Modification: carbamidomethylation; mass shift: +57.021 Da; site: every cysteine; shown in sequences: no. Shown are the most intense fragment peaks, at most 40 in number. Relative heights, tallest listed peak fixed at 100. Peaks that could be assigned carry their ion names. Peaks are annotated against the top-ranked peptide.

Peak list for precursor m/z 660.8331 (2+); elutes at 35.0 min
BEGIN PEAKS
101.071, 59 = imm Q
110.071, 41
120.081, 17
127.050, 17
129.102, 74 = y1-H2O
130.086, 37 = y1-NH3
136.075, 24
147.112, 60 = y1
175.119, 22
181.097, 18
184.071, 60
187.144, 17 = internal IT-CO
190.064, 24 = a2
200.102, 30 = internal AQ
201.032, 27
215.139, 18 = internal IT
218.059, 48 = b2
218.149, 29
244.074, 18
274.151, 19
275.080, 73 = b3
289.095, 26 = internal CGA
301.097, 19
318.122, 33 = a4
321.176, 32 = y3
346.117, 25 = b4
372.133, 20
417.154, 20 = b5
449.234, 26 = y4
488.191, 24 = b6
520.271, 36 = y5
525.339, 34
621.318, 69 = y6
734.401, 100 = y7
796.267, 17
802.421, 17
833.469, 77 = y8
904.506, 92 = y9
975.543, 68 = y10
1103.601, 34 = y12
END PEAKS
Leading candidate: GCGAAAVITAQSSK
ID confidence: very high
Elemental formula: C53H93N17O20S
Calculated monoisotopic mass: 1319.6503 Da
Error: +1.0 ppm
Matched intensity: 73%
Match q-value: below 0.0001
Protein: Integrin beta (ITGB4, A0A671X785)
Location: 77-90
Order not fixed by the main ion series: G1-C2

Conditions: The sample under study is from Sparus aurata. Sample conditions: material: skin mucus; treatment: hypoxia. Enzymatic digestion was performed using trypsin. Recorded on Q Exactive.